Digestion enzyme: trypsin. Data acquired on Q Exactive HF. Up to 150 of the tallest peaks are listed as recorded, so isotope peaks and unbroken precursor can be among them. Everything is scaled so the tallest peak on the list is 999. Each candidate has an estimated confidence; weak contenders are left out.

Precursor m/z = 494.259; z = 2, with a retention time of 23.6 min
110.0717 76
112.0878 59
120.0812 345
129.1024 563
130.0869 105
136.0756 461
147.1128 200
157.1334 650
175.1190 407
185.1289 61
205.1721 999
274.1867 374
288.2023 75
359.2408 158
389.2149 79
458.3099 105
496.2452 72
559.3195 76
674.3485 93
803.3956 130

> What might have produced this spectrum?
AIEDGLDVR [near certain]

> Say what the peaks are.
mz,ion
157.1334,a2
175.1190,y1
274.1867,y2
803.3956,y7
674.3485,y6
389.2149,y3
559.3195,y5
185.1289,b2
112.0878,imm. R-17

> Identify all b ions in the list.
b2.